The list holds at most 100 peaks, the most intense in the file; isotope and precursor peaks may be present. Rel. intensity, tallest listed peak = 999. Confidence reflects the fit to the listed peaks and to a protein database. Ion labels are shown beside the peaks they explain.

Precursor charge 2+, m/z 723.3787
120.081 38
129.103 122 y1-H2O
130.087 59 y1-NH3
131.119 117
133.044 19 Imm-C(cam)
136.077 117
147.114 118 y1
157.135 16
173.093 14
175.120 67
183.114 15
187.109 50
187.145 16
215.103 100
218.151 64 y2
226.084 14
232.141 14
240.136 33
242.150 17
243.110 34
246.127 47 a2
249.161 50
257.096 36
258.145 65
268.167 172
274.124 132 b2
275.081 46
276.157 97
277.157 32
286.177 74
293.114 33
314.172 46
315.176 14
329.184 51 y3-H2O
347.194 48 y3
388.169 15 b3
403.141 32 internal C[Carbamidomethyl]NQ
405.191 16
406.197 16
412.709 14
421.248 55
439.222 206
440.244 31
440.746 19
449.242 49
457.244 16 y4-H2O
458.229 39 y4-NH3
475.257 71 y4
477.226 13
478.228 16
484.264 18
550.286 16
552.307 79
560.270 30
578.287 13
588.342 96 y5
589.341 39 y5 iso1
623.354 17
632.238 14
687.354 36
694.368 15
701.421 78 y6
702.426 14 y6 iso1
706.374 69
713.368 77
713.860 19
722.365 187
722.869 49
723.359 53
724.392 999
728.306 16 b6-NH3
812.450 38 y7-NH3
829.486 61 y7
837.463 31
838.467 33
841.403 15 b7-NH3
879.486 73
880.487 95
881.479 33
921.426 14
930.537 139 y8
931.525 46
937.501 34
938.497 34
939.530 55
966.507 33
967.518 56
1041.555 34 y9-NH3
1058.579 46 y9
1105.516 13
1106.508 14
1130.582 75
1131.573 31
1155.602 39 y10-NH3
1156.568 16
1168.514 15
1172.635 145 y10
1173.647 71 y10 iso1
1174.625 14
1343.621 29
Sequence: IC[Carbamidomethyl]NQTQLLQEAK
Certainty: near certain
Mass error: +5.8 ppm
Share of listed intensity explained: 28%
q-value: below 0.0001
Residues whose order the peaks leave open: I1-C2

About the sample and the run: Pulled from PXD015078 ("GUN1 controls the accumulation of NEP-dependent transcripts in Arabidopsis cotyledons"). Material from Arabidopsis thaliana was analysed. Conditions of this sample: strain: Col-0; genotype: wild type; material: seedlings (cotyledons); treatment: lincomycin; time: 6 days after sowing; extract: soluble protein fraction. Protease for the digest: trypsin. The mass spectrometer was Q Exactive.